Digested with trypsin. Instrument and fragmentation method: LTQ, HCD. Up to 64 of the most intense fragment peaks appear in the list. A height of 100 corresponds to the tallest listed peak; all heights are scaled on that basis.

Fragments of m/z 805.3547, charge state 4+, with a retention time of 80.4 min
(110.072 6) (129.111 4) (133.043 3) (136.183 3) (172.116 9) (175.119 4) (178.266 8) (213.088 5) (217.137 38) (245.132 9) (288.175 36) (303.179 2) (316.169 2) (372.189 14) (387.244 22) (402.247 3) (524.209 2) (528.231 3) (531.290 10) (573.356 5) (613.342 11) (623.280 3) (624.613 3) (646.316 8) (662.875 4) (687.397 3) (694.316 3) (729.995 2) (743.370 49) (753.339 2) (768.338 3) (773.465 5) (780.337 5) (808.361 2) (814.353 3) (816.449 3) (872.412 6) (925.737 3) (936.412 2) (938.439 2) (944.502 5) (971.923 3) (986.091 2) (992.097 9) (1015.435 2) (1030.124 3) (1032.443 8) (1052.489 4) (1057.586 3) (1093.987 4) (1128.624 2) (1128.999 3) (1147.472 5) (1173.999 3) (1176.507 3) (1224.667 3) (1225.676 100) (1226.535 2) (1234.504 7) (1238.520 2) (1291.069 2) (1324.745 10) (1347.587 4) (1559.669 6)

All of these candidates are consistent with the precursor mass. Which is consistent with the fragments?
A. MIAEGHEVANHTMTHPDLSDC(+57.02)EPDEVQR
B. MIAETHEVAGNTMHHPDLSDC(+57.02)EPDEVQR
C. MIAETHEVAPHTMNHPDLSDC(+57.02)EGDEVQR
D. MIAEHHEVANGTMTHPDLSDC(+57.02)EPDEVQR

MIAEGHEVANHTMTHPDLSDC(+57.02)EPDEVQR, choice A. Match counts for b and y ions: 27 for A, 23 for B, 9 for C and 23 for D.

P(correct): 0.99
Annotation: 110.072 is Imm-H; 133.043 is Imm-C(cam); 175.119 is y1; 213.088 is int. PD; 217.137 is a2; 245.132 is b2; 288.175 is a3; 303.179 is y2; 316.169 is b3; 372.189 is y6(2+); 402.247 is y3; 528.231 is int. PDLSD; 531.290 is y4; 624.613 is b17(3+); 646.316 is y5; 743.370 is y6; 768.338 is b7; 780.337 is y13(2+); 872.412 is y7; 936.412 is b17(2+); 938.439 is b9; 992.097 is y26(3+); 1015.435 is y17(2+); 1032.443 is y8; 1052.489 is b10; 1093.987 is b20(2+); 1147.472 is y9; 1173.999 is b21(2+); 1176.507 is y20(2+); 1234.504 is y10; 1238.520 is b22(2+); 1347.587 is y11; 1559.669 is y13